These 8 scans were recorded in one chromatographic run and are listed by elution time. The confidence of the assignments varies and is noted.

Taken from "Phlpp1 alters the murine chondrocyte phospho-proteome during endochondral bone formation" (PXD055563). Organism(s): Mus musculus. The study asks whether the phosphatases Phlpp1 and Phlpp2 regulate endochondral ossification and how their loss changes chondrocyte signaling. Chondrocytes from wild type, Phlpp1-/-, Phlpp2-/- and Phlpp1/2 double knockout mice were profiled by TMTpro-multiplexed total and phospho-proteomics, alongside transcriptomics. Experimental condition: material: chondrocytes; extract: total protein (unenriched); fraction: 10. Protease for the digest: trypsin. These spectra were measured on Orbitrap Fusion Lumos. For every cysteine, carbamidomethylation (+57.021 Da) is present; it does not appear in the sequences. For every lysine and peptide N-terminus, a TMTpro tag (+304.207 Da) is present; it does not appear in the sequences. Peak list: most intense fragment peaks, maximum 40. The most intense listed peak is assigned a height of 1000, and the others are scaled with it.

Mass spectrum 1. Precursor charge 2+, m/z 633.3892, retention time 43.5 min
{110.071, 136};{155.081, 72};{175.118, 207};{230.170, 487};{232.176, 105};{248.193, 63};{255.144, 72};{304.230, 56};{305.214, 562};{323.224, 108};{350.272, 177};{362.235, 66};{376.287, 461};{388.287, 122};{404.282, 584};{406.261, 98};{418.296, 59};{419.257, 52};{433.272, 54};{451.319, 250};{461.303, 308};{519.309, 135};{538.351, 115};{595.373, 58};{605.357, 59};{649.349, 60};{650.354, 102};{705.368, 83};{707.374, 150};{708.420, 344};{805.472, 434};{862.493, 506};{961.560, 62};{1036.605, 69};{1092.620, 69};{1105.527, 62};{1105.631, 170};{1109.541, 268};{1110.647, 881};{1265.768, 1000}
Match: VGPP(ox)GSK (confidence 75%)
Identified fragments: 305.214 -> cleaved tag | 376.287 -> a1 | 404.282 -> b1 | 451.319 -> y1 | 461.303 -> b2 | 538.351 -> y2 | 595.373 -> y3 | 708.420 -> y4 | 805.472 -> y5 | 862.493 -> y6 | 1265.768 -> precursor

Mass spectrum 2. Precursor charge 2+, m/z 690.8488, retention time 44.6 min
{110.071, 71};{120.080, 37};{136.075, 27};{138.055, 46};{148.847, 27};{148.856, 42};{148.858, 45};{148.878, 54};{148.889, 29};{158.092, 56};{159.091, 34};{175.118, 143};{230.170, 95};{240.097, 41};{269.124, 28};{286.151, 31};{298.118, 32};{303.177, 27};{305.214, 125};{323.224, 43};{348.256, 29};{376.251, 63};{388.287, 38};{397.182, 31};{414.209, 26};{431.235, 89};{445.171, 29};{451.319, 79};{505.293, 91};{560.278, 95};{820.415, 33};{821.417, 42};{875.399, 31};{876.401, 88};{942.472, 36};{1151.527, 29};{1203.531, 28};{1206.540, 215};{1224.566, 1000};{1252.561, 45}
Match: AEWEEQQR selected as M+1 (confidence 99%)
Modifications: only the fixed ones; Bonds covered: 6 of 7; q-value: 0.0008
Identified fragments: 158.092 -> y1-NH3 | 159.091 -> immonium W | 175.118 -> y1 | 286.151 -> y2-NH3 | 303.177 -> y2 | 305.214 -> cleaved tag | 348.256 -> a1 | 376.251 -> b1 | 414.209 -> y3-NH3 | 431.235 -> y3 | 445.171 -> int EWE | 505.293 -> b2 | 560.278 -> y4 | 820.415 -> b4 | 821.417 -> b4 isotope | 875.399 -> y6 | 876.401 -> y6 isotope

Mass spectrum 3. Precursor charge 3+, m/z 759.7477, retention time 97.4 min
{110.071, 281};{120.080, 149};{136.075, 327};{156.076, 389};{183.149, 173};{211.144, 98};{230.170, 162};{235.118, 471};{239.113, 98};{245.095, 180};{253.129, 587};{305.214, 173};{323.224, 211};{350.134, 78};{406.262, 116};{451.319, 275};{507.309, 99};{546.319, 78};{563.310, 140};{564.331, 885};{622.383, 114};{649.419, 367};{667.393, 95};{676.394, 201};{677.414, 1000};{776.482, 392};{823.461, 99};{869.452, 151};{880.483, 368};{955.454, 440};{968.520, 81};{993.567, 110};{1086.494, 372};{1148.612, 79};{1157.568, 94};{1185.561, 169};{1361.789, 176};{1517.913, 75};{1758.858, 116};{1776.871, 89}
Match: GNSIFGLAPM(ox)VSDTDK selected as M+1 (confidence 65%); or GNSIFGLAP(ox)MVSDTDK selected as M+1 (confidence 20%)
Identified fragments (top candidate): 120.080 -> immonium F | 305.214 -> cleaved tag | 451.319 -> y1 | 563.310 -> b3 | 667.393 -> y3 | 676.394 -> b4 | 823.461 -> b5 | 869.452 -> y5 | 880.483 -> b6 | 968.520 -> y6 | 993.567 -> b7 | 1148.612 -> y8-CH4SO

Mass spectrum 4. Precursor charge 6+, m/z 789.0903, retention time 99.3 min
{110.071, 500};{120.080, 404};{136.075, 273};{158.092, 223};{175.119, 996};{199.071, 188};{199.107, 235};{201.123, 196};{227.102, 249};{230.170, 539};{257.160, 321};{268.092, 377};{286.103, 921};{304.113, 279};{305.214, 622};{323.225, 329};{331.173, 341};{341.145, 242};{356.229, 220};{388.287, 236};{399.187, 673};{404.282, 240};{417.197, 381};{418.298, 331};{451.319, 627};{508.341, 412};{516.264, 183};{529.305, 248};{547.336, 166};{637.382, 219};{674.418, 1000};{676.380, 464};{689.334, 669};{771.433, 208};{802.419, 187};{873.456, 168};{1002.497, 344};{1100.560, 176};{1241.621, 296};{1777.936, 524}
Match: SHCIAEVEKDAIPENLPPLTADFAEDKDVCK selected as M+1 (confidence 60%)
Identified fragments: 110.071 -> immonium H | 120.080 -> immonium F | 305.214 -> cleaved tag | 341.145 -> int PEN | 451.319 -> y1 | 529.305 -> b2 | 689.334 -> b3 | 802.419 -> b4 | 873.456 -> b5 | 1002.497 -> b6 | 1777.936 -> b10

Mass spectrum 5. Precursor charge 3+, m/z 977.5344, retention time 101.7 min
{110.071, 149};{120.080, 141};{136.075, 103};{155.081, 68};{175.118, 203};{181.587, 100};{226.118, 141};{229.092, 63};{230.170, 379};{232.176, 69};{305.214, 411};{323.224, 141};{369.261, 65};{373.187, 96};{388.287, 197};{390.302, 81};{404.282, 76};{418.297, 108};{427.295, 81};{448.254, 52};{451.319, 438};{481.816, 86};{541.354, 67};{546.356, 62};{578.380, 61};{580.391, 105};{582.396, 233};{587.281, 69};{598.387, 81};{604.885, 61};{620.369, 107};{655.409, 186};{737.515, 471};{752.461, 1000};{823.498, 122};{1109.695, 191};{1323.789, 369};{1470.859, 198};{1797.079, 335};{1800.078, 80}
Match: KPQFVDFMNNNYAPGFK selected as M+1 (confidence 99%)
Modifications: only the fixed ones; Bonds covered: 11 of 16; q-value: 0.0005
Identified fragments: 120.080 -> immonium F | 136.075 -> immonium Y | 155.081 -> int PG | 226.118 -> int PQ | 229.092 -> int NN | 305.214 -> cleaved tag | 369.261 -> b1++ | 373.187 -> int PQF | 451.319 -> y1 | 481.816 -> b3++ | 587.281 -> int PQFVD | 598.387 -> y2 | 604.885 -> b5++ | 655.409 -> y3 | 737.515 -> b1 | 752.461 -> y4 | 823.498 -> y5 | 1109.695 -> b4 | 1323.789 -> b6 | 1470.859 -> b7

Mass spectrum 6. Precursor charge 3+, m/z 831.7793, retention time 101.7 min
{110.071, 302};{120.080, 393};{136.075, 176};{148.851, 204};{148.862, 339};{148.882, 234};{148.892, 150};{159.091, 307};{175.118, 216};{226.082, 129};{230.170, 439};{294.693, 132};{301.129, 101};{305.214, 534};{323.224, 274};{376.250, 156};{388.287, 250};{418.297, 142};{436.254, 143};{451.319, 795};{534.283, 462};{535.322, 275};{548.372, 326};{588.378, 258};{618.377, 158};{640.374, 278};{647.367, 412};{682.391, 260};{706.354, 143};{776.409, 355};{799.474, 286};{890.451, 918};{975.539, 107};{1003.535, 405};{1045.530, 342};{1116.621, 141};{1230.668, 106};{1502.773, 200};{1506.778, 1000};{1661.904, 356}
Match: NDIENILNWNVM(ox)QHK selected as M+1 (confidence 90%); or NDIENILNW(ox)NVMQHK selected as M+1 (confidence 5%)
Modifications: oxidation on M12; Bonds covered: 9 of 14; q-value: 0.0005
Identified fragments (top candidate): 110.071 -> immonium H | 159.091 -> immonium W | 294.693 -> y2++ | 305.214 -> cleaved tag | 451.319 -> y1 | 534.283 -> b2 | 588.378 -> y2 | 647.367 -> b3 | 776.409 -> b4 | 799.474 -> y4-CH4SO | 890.451 -> b5 | 975.539 -> a6 | 1003.535 -> b6 | 1116.621 -> b7 | 1230.668 -> b8

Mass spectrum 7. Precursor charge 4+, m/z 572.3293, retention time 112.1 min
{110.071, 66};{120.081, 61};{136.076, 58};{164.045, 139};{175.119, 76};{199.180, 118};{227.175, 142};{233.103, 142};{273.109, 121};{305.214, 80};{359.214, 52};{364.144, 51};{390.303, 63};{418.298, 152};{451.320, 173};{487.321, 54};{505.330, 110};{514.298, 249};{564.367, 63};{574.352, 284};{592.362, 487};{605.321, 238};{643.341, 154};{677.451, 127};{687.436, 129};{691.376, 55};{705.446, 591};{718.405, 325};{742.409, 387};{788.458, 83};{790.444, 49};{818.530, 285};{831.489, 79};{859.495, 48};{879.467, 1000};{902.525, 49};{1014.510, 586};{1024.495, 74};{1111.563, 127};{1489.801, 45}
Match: no confident match

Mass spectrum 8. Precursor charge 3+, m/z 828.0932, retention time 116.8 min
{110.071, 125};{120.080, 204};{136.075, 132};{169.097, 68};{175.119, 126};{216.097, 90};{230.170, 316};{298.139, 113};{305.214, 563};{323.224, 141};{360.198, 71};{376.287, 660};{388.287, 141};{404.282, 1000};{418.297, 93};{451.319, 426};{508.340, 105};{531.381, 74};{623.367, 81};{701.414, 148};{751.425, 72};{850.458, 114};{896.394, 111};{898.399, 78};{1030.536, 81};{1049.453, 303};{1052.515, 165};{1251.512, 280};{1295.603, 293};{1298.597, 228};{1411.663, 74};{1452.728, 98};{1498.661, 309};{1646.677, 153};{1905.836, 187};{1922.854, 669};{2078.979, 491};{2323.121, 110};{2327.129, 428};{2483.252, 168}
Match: VPAELEQIMDSDTFEK + a sodium ion in place of a proton (+21.982 Da) (site open) (confidence 40%)
Identified fragments: 120.080 -> immonium F | 298.139 -> int PAE | 305.214 -> cleaved tag | 376.287 -> a1 | 404.282 -> b1 | 451.319 -> y1 | 701.414 -> b4 | 1030.536 -> y6 | 1411.663 -> y9 | 1452.728 -> b10 | 2078.979 -> y15